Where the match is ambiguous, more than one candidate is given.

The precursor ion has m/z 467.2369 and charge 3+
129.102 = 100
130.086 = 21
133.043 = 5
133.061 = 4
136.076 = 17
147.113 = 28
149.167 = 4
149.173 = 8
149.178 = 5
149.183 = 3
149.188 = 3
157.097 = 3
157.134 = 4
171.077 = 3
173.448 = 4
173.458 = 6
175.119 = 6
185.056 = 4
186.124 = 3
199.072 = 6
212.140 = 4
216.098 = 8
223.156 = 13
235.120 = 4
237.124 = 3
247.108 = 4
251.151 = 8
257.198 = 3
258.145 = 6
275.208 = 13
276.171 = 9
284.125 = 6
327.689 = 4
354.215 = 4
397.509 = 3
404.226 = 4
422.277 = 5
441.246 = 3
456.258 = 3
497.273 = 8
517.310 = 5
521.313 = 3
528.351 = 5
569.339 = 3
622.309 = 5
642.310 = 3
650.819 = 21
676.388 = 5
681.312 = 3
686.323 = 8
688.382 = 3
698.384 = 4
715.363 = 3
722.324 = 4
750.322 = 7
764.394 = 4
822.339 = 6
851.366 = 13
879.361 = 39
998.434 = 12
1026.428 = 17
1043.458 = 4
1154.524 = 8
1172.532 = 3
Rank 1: VGNDRGSYEFKK - 99%
Calculated monoisotopic mass: 1398.6892 Da | Mass error: -0.2 ppm | Matched intensity: 44% | Bonds covered: 6 of 11 | Measured neutral mass: 1398.689 Da
Fragment annotation: a2 at 129.102, y1-NH3 at 130.086, immonium Y at 136.076, y1 at 147.113, b2 at 157.097, y2-H2O at 257.198, y2 at 275.208, FK internal at 276.171, y3 at 422.277, y10++ at 622.309, y11-NH3++ at 642.310, y11++ at 650.819, b7 at 686.323

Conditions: Origin (species): Fusobacterium nucleatum subsp. nucleatum ATCC 23726. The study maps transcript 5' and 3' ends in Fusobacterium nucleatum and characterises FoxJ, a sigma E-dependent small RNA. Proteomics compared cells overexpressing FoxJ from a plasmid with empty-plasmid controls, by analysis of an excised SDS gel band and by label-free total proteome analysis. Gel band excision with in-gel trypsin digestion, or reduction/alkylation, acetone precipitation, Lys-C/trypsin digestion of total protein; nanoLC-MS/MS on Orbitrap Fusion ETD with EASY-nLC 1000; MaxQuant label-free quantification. Sample conditions: strain: ATCC 23726; material: cells; genome: NZ_CP028109.1. Cleavage enzyme: trypsin. The spectra come from Orbitrap Fusion, and fragmentation was by HCD.